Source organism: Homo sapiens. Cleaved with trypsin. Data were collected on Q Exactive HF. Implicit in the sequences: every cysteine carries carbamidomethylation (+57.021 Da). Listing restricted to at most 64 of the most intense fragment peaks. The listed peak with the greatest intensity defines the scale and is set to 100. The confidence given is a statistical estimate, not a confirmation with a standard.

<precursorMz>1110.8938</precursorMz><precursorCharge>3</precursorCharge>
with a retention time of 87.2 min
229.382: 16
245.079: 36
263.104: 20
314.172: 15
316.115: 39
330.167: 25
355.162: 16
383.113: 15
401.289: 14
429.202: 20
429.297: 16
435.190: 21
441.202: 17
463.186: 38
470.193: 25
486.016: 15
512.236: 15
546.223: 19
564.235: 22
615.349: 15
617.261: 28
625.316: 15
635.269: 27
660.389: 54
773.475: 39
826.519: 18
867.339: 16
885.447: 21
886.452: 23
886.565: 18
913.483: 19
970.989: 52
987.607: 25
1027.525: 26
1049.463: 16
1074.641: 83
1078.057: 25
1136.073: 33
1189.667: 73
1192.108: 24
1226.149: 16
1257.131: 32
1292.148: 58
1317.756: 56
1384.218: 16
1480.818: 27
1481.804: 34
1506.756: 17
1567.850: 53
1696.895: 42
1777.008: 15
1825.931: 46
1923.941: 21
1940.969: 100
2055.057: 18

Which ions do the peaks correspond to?
401.289 [y3 +LLR]; 660.389 [y5 +MQ]; 773.475 [y6 +I]; 886.565 [y7 +L]; 987.607 [y8 +T]; 1074.641 [y9 +S]; 1189.667 [y10 +D]; 1317.756 [y11 +K]; 1480.818 [y12 +Y]; 1567.850 [y13 +S]; 1696.895 [y14 +E]; 1825.931 [y15 +E]; 913.483 [y15++]; 1940.969 [y16 +N[Deamidated]]; 970.989 [y16++]; 1027.525 [y17++ +L]; 1078.057 [y18++ +T]; 1192.108 [y20++ +LD]; 1292.148 [y22++ +AE]; 1384.218 [y24++ +AI]; 435.190 [b4]; 564.235 [b5 +E]; 635.269 [b6 +A]; 1923.941 [y16-NH3]; 546.223 [b5-H2O]; 617.261 [b6-H2O]; 245.079 [DE internal]; 263.104 [FD internal]; 314.172 [EAI internal]; 316.115 [DEA internal]; 330.167 [LDT internal]; 429.202 [DEAI internal]; 463.186 [AFDE internal]

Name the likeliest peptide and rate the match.
TAFDEAIAELDTLN[Deamidated]EESYKDSTLIMQLLR, firm